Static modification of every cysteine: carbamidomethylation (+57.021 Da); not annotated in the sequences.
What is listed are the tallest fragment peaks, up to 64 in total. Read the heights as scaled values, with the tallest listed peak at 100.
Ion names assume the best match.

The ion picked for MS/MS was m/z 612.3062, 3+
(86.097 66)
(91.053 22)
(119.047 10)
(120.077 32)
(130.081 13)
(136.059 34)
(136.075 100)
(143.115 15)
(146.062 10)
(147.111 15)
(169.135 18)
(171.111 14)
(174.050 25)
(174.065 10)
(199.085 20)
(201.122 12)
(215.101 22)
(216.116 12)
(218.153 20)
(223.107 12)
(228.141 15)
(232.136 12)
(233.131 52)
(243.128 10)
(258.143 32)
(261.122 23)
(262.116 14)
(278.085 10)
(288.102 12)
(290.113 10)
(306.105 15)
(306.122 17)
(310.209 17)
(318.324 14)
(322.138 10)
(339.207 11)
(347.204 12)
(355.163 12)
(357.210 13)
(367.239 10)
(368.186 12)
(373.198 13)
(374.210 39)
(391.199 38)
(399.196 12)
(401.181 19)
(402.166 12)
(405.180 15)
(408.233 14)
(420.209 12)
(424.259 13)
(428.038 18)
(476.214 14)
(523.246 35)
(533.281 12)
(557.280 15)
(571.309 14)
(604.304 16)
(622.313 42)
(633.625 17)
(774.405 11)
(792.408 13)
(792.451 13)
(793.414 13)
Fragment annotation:
  86.10 immonium L/I
  120.08 immonium F
  136.08 immonium Y
  147.11 y_1
  201.12 y_2-NH3
  218.15 y_2
  233.13 a_2
  258.14 internal SGI
  261.12 b_2
  262.12 internal GGF
  310.21 b_3-CH4SO
  322.14 internal SAY
  357.21 internal SGIV
  374.21 b_3
  391.20 y_3-NH3
  523.25 y_4
  557.28 y_10^2+
  604.30 y_5-H2O
  622.31 y_5
  774.41 y_7-H2O
  792.41 y_7
  793.41 y_7 M+1
Sequence: M(+15.99)IIGGFSAYSGIVDW(+3.99)AK - low

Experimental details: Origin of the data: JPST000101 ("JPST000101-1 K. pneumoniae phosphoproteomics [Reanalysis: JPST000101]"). The sample was taken from Klebsiella pneumoniae. Sample conditions: extract: phosphopeptide enrichment. Digestion of the proteins employed trypsin. The data come from TripleTOF 5600.